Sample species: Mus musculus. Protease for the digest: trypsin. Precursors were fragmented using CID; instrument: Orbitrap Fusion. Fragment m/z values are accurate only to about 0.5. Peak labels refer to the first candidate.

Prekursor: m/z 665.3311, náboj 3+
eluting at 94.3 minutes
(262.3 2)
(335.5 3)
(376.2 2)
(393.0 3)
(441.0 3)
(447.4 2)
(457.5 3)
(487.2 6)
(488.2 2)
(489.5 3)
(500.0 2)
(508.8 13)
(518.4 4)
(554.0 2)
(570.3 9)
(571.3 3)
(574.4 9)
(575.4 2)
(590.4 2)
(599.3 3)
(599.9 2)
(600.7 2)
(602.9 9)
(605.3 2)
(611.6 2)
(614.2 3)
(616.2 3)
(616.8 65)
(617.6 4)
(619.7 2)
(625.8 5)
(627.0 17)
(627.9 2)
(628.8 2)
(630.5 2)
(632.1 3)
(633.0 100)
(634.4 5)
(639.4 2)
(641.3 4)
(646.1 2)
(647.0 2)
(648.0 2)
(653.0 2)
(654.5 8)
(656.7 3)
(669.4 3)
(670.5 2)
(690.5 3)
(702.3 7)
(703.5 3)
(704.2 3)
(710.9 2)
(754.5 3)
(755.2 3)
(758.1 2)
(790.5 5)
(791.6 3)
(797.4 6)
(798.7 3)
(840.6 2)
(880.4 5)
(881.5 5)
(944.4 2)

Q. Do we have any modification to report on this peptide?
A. Yes, specifically a TMT 6/10/11-plex tag on the N-terminus and phosphorylation on T6.

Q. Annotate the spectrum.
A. y4 = 487.2, y4 isotope = 488.2, y9^2 = 508.8, b3 = 570.3, b3 isotope = 571.3, y5 = 574.4, y5 isotope = 575.4, y10^2 = 599.3, b8^2 = 602.9, precursor-H3PO4^3 = 633.0, b4 = 669.4, y7 = 790.5, y7 isotope = 791.6, b5 = 797.4, b6-H3PO4 = 880.4

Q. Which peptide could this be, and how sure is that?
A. (+229.16)-NILVQT(+79.97)PESESPQSR (confident)

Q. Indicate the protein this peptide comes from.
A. E3 ubiquitin-protein ligase TRIM9 (Trim9, Q8C7M3), residues 36 to 50.